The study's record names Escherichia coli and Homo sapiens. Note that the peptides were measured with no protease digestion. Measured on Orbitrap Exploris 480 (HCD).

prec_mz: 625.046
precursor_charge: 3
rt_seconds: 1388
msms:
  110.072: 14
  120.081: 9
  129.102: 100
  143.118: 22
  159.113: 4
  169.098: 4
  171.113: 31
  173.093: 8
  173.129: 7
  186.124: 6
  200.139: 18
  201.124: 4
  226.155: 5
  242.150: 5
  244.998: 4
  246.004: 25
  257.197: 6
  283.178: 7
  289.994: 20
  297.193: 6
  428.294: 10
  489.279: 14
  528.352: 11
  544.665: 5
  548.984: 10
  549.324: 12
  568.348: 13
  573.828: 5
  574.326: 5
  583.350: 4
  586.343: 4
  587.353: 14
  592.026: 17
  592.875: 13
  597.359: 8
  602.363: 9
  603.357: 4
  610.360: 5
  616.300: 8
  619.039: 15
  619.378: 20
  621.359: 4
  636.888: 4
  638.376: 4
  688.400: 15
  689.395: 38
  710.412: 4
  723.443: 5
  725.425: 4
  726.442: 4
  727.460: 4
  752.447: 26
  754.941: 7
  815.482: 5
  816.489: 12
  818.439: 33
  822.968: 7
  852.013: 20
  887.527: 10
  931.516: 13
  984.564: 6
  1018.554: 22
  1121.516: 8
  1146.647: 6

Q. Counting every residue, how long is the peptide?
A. 17 amino acid residues.

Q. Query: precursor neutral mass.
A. The calculation (m/z − 1.00728) × 3 returns 1872.116 Da.

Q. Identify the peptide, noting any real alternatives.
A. VAAKKTKKSLESINSRL [confident]

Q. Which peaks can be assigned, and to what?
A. 489.279 y4 | 602.363 y5 | 689.395 y6 | 818.439 y7 | 931.516 y8 | 1018.554 y9 | 1146.647 y10 | 573.828 y10^2 | 688.400 y12^2 | 752.447 y13^2 | 816.489 y14^2 | 544.665 y14^3 | 852.013 y15^2 | 568.348 y15^3 | 887.527 y16^2 | 592.026 y16^3 | 171.113 b2 | 242.150 b3 | 428.294 b8^2 | 528.352 b10^2 | 592.875 b11^2 | 143.118 a2 | 619.039 parent-H2O^3 | 173.129 internal-SL-CO | 200.139 internal-AK | 201.124 internal-SL | 257.197 internal-KK | 574.326 y10^2 M+1 | 619.378 parent-H2O^3 M+1